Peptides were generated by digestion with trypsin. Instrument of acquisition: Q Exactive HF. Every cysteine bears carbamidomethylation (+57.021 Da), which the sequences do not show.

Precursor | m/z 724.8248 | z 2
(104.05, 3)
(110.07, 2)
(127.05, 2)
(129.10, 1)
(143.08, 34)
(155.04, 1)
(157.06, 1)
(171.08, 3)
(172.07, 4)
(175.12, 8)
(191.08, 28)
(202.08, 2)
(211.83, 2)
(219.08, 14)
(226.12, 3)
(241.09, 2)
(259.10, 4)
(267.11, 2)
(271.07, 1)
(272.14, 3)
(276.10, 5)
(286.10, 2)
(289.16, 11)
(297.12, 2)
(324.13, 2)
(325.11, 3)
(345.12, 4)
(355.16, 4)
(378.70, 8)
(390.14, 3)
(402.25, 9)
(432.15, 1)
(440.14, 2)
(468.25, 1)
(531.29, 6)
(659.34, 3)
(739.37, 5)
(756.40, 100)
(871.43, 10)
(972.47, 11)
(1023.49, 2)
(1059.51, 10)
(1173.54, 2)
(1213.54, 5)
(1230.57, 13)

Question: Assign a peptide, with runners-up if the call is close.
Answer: SMGNSTDPQEINR [0.99]

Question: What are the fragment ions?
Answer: 175.12 [y1] | 289.16 [y2] | 402.25 [y3] | 531.29 [y4] | 659.34 [y5] | 756.40 [y6] | 378.70 [y6^2] | 871.43 [y7] | 972.47 [y8] | 1059.51 [y9] | 1173.54 [y10] | 1230.57 [y11] | 219.08 [b2] | 276.10 [b3] | 390.14 [b4] | 272.14 [y2-NH3] | 739.37 [y6-NH3] | 1213.54 [y11-NH3] | 191.08 [a2] | 172.07 [internal GN] | 202.08 [internal NS] | 226.12 [internal PQ] | 241.09 [internal GNS-H2O] | 259.10 [internal GNS] | 355.16 [internal PQE] | 468.25 [internal PQEI] | 104.05 [immonium M]